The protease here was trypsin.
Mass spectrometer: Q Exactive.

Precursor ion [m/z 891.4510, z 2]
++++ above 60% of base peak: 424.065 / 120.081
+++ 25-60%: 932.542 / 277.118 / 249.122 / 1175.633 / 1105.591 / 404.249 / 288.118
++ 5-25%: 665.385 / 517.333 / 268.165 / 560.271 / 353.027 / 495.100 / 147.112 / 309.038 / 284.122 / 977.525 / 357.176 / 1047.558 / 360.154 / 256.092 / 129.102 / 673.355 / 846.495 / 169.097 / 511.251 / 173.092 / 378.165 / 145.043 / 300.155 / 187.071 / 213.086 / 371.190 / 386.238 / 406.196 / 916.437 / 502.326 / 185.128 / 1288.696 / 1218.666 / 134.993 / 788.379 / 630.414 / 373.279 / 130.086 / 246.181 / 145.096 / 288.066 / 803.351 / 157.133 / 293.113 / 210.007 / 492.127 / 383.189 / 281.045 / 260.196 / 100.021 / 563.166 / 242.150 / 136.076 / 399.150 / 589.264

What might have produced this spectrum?
FETADLGAMSEIIGTVK (confidence 99%)

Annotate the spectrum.
120.081: imm. F | 129.102: y1-H2O | 130.086: y1-NH3 | 147.112: y1 | 242.150: int LGA | 246.181: y2 | 249.122: a2 | 277.118: b2 | 288.118: int TAD | 300.155: int ADL | 357.176: int ADLG | 360.154: b3-H2O | 378.165: b3 | 386.238: y4-H2O | 404.249: y4 | 517.333: y5 | 630.414: y6 | 846.495: y8 | 977.525: y9 | 1105.591: y11 | 1218.666: y12

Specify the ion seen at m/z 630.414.
Assignment for m/z 630.414: y6, i.e. the last 6 residues (IIGTVK), charge 1+.

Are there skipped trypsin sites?
It has none.

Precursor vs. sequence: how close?
The deviation from the calculated m/z of 891.4531 is -2.4 ppm.